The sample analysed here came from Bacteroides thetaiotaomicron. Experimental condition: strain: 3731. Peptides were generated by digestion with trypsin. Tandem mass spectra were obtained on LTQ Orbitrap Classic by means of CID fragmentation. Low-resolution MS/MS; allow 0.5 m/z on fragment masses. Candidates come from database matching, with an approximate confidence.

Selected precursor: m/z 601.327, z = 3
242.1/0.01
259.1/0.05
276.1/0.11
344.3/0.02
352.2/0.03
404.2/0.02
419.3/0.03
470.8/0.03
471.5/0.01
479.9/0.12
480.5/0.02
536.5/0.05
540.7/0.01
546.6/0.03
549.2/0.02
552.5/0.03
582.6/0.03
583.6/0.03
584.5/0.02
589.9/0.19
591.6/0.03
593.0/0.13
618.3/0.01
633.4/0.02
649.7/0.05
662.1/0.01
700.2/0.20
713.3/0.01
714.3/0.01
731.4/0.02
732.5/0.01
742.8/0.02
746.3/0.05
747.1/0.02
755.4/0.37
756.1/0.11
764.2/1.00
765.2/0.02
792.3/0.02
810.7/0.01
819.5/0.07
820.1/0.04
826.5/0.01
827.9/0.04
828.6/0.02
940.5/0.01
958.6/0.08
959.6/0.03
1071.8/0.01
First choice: FQQTILLPENVEKDK
Confidence in the match: confident
Mods: none
Formula: C81H132N20O26
Matched intensity: 68%
Source protein: Hsp20/alpha crystallin family protein (DW011_06320, A0A0P0FDI3)
Identified fragments: 259.1: b2-NH3 | 276.1: b2 | 470.8: y8-H2O++ | 479.9: y8++ | 552.5: y14+++ | 593.0: y10++ or b10++ | 649.7: y11++ | 700.2: y12++ | 731.4: b6 | 755.4: y13-H2O++ or y13-NH3++ | 764.2: y13++ | 827.9: y14++ | 958.6: y8 | 959.6: y8 isotope